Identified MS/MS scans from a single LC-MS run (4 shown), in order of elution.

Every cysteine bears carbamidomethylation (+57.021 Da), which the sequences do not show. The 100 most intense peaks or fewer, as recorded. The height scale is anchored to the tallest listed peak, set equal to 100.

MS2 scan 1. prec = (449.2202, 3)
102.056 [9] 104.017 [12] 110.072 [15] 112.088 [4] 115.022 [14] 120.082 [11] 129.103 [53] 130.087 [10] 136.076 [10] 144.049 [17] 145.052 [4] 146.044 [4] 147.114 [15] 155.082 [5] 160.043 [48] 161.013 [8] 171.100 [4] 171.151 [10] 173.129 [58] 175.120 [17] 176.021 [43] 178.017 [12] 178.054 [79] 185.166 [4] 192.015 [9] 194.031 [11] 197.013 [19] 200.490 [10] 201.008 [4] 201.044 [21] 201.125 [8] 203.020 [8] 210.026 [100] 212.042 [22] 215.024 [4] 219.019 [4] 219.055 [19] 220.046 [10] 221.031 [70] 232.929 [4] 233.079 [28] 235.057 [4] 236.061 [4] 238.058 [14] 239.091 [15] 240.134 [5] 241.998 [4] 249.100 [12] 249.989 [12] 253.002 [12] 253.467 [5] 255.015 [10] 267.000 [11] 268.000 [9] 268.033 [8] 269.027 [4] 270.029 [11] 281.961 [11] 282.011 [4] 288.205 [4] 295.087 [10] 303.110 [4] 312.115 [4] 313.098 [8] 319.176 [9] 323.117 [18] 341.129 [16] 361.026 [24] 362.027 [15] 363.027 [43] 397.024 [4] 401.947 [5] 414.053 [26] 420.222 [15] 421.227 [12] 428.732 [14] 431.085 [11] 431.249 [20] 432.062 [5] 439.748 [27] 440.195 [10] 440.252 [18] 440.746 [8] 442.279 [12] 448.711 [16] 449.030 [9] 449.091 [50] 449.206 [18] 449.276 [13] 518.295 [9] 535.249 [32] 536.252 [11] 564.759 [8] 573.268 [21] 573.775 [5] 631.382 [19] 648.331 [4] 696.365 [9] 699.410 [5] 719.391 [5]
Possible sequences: {"SLCEHDLATTAK": "highly likely, 85%"}
Modified residues: only the fixed ones
Calculated monoisotopic mass: 1344.6344 Da
Explained intensity: 15%
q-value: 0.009
Peak assignments: 147.114 (y1); 719.391 (y7); 428.732 (y8^2+); 573.268 (y10^2+); 201.125 (b2); 564.759 (b10^2+); 129.103 (y1-H2O); 130.087 (y1-NH3); 420.222 (y8-NH3^2+); 173.129 (a2); 102.056 (immonium E); 110.072 (immonium H)

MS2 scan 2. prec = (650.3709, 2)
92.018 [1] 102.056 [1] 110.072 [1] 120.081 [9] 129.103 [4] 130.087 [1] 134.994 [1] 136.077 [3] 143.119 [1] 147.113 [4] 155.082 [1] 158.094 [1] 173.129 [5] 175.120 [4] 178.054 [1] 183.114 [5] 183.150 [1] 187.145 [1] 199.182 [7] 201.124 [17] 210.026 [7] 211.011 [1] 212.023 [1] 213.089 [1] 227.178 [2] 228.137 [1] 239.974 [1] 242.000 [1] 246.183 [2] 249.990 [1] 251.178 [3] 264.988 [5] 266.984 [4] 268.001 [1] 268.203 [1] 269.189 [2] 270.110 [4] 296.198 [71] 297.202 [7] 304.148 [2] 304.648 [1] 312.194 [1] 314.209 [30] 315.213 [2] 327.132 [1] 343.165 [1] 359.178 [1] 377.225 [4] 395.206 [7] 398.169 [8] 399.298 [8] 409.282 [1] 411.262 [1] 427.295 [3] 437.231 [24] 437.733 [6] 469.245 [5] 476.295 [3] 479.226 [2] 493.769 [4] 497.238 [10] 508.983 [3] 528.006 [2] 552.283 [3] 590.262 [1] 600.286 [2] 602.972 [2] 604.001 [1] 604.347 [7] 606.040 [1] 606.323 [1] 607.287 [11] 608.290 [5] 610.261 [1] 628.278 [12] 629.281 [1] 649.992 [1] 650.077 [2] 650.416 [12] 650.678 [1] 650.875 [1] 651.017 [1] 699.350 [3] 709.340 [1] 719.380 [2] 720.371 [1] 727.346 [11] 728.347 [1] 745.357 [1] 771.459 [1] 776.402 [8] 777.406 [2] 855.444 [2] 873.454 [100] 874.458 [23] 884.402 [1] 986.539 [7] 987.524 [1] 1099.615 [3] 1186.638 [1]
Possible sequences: {"LSLLPGDGAVMVK": "almost certain, 99%"}
Modified residues: none
Calculated monoisotopic mass: 1298.7268 Da
Explained intensity: 72%
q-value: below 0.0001
Peak assignments: 147.113 (y1); 246.183 (y2); 377.225 (y3); 476.295 (y4); 604.347 (y6); 719.380 (y7); 776.402 (y8); 873.454 (y9); 437.231 (y9^2+); 986.539 (y10); 493.769 (y10^2+); 1099.615 (y11); 201.124 (b2); 314.209 (b3); 427.295 (b4); 129.103 (y1-H2O); 130.087 (y1-NH3); 855.444 (y9-H2O); 183.114 (b2-H2O); 296.198 (b3-H2O); 409.282 (b4-H2O); 173.129 (a2); 399.298 (a4); 155.082 (int(PG)); 199.182 (int(LL-CO)); 227.178 (int(LL)); 228.137 (int(GAV)); 270.110 (int(PGD)); 327.132 (int(PGDG)); 343.165 (int(DGAV)); 359.178 (int(GAVM)); 398.169 (int(PGDGA)); 411.262 (int(SLLP)); 497.238 (int(PGDGAV)); 297.202 (b3-H2O M+1); 315.213 (b3 M+1); 437.733 (y9^2+ M+1); 777.406 (y8 M+1); 874.458 (y9 M+1)

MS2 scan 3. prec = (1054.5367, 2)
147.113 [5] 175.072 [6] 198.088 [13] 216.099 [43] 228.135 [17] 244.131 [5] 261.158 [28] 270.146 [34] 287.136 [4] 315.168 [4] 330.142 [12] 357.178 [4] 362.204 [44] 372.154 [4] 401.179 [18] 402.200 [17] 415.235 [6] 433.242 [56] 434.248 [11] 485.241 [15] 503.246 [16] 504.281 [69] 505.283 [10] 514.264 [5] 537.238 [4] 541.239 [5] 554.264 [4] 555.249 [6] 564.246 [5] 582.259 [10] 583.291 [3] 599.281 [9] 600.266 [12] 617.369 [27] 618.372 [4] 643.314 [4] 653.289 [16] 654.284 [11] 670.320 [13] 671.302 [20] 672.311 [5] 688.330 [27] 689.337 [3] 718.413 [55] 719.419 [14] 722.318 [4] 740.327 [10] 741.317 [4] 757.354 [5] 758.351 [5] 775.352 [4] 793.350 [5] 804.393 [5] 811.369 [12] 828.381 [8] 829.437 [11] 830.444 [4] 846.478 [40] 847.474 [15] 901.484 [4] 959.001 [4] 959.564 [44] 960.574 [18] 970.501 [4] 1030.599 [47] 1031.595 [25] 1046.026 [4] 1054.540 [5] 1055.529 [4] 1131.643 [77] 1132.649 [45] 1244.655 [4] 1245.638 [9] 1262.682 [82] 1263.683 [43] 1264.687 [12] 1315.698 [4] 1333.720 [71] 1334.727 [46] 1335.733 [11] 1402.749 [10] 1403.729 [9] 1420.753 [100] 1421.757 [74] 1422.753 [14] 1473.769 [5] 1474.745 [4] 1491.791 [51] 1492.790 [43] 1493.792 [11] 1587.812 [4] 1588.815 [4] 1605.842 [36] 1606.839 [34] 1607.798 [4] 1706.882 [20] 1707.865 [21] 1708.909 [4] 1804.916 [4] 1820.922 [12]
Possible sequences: {"SSINTNASAMTALQTLAATNK": "almost certain, 99%"}
Modified residues: none
Calculated monoisotopic mass: 2107.0579 Da
Explained intensity: 91%
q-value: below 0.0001
Peak assignments: 147.113 (y1); 261.158 (y2); 362.204 (y3); 433.242 (y4); 504.281 (y5); 617.369 (y6); 718.413 (y7); 846.478 (y8); 959.564 (y9); 1030.599 (y10); 1131.643 (y11); 1262.682 (y12); 1333.720 (y13); 1420.753 (y14); 1491.791 (y15); 1605.842 (y16); 1706.882 (y17); 1820.922 (y18); 175.072 (b2); 402.200 (b4); 503.246 (b5); 688.330 (b7); 775.352 (b8); 244.131 (y2-NH3); 415.235 (y4-H2O); 829.437 (y8-NH3); 1244.655 (y12-H2O); 1315.698 (y13-H2O); 1402.749 (y14-H2O); 1403.729 (y14-NH3); 1473.769 (y15-H2O); 1474.745 (y15-NH3); 1587.812 (y16-H2O); 1588.815 (y16-NH3); 959.001 (y19-NH3^2+); 270.146 (b3-H2O); 485.241 (b5-H2O); 599.281 (b6-H2O); 600.266 (b6-NH3); 670.320 (b7-H2O); 671.302 (b7-NH3); 757.354 (b8-H2O); 828.381 (b9-H2O); 1046.026 (prec-NH3^2+); 1054.540 (prec^2+); 198.088 (int(NT-H2O)); 216.099 (int(NT)); 228.135 (int(IN)); 287.136 (int(TNA)); 315.168 (int(SIN)); 330.142 (int(NTN)); 401.179 (int(NTNA)); 434.248 (y4 M+1); 505.283 (y5 M+1); 618.372 (y6 M+1); 672.311 (b7-NH3 M+1); 689.337 (b7 M+1); 719.419 (y7 M+1); 758.351 (b8-H2O M+1); 830.444 (y8-NH3 M+1); 847.474 (y8 M+1); 960.574 (y9 M+1); 1031.595 (y10 M+1); 1132.649 (y11 M+1); 1263.683 (y12 M+1); 1264.687 (y12 M+2); 1334.727 (y13 M+1); 1335.733 (y13 M+2); 1421.757 (y14 M+1); 1422.753 (y14 M+2); 1492.790 (y15 M+1); 1493.792 (y15 M+2); 1606.839 (y16 M+1)

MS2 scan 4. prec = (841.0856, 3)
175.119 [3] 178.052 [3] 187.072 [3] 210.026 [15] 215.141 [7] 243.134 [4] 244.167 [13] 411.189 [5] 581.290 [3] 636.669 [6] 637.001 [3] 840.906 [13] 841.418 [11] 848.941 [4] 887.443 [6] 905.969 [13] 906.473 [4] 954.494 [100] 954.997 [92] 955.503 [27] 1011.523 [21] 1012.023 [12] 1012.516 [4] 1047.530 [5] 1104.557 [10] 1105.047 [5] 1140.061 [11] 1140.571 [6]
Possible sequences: {"ELADANPGGGSYELRPIGAYFPAR": "highly likely, 90%"}
Modified residues: none
Calculated monoisotopic mass: 2520.2397 Da
Explained intensity: 80%
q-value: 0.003
Peak assignments: 175.119 (y1); 848.941 (y15^2+); 905.969 (y17^2+); 954.494 (y18^2+); 1011.523 (y19^2+); 1104.557 (y21^2+); 1140.061 (y22^2+); 243.134 (b2); 411.189 (b4-H2O); 215.141 (a2); 187.072 (int(AD)); 906.473 (y17^2+ M+1); 954.997 (y18^2+ M+1); 955.503 (y18^2+ M+2); 1012.023 (y19^2+ M+1); 1012.516 (y19^2+ M+2); 1140.571 (y22^2+ M+1)

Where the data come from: The proteins were cleaved with trypsin. The data come from Q Exactive.